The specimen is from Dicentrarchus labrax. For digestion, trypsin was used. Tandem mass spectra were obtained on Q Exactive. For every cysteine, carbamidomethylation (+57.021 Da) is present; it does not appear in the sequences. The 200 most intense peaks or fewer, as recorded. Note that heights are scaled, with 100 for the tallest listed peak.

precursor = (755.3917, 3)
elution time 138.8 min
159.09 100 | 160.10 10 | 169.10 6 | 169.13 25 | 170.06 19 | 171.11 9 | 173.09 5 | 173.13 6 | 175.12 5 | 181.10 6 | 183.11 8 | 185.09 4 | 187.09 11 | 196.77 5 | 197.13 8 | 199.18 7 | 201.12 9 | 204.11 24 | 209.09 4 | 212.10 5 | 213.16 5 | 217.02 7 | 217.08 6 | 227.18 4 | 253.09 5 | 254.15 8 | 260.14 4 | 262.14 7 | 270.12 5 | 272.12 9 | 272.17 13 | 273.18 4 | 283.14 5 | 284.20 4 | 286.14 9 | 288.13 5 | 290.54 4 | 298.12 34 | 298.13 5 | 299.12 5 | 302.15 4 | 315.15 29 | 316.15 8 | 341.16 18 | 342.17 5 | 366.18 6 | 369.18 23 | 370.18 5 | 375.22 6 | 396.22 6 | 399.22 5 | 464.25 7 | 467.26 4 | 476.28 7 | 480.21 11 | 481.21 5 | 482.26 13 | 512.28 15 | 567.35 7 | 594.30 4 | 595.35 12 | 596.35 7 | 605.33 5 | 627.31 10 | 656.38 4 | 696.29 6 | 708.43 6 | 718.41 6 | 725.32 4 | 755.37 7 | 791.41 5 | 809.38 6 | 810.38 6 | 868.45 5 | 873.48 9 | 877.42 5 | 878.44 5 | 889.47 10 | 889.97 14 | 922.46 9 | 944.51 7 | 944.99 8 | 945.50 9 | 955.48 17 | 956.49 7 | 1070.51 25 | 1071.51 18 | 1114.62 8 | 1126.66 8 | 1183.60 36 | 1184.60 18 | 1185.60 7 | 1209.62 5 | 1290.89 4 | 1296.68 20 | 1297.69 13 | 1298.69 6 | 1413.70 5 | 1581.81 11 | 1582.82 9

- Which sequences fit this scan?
  ATWQPVGDLLIDSLQDHIDK
Confidence: 0.99

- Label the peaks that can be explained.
  - 262.14: y2
- 375.22: y3
- 512.28: y4
- 627.31: y5
- 868.45: y7
- 955.48: y8
- 1070.51: y9
- 1183.60: y10
- 1296.68: y11
- 1581.81: y14
- 791.41: y14^2+
- 889.47: y16^2+
- 173.09: b2
- 944.99: y17-NH3^2+
- 341.16: b3-H2O
- 254.15: internal PVG
- 272.12: internal VGD
- 286.14: internal GDL
- 316.15: internal IDS
- 366.18: internal DHI
- 369.18: internal PVGD
- 399.22: internal GDLL
- 481.21: internal DHID
- 482.26: internal PVGDL
- 595.35: internal PVGDLL
- 159.09: immonium W
- 160.10: immonium W 13C
- 342.17: b3-H2O 13C
- 370.18: internal PVGD 13C
- 596.35: internal PVGDLL 13C
- 889.97: y16^2+ 13C
- 945.50: y17-NH3^2+ 13C
- 956.49: y8 13C
- 1071.51: y9 13C
- 1184.60: y10 13C
- 1185.60: y10 13C2
- 1297.69: y11 13C
- 1298.69: y11 13C2
- 1582.82: y14 13C

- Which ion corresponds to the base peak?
  That's immonium W at m/z 159.09, in other words the immonium ion of tryptophan.